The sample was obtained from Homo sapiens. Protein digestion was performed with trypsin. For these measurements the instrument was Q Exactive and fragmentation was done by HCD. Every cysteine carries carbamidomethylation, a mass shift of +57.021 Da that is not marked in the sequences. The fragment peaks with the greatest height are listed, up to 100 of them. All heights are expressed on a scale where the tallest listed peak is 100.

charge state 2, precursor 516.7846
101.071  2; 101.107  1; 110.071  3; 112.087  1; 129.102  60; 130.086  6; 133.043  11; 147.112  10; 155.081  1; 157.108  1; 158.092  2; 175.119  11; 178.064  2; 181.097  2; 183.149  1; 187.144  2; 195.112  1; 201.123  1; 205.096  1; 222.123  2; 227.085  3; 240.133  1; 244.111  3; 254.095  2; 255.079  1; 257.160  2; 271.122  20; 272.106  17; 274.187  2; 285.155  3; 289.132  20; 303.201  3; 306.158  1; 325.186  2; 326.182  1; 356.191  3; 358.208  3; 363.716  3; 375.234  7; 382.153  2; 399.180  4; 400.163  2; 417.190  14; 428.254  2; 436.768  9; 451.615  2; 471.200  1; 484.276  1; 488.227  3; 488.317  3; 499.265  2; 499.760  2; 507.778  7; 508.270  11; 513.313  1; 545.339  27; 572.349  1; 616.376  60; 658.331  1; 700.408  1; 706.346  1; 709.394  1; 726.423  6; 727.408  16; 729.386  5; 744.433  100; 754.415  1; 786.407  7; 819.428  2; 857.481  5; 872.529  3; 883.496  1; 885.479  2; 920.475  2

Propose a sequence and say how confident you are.
CKQAGITVR [0.99]

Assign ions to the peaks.
immonium Q 101.07, immonium K 101.11, immonium R-17 112.09, a1 133.04, y1-18 157.11, y1-17 158.09, y1 175.12, internal TV 201.12, y2-17 257.16, b2-18 271.12, b2-17 272.11, y2 274.19, b2 289.13, y3-17 358.21, y7-18^2+ 363.72, y3 375.23, b3-18 399.18, b3-17 400.16, b3 417.19, y8-17^2+ 428.25, y8^2+ 436.77, b4-17 471.20, b4 488.23, y4 488.32, parent-18^2+ 507.78, parent-17^2+ 508.27, y5 545.34, y6 616.38, b6 658.33, y7-18 726.42, y7-17 727.41, y7 744.43, y8 872.53

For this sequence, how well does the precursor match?
The computed m/z is 516.7846; the error is therefore 0.0 ppm.

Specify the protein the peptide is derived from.
Plasma membrane calcium-transporting ATPase 4 (ATP2B4, P23634), residues 685 to 693.

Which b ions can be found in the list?
b2, b3, b4 and b6.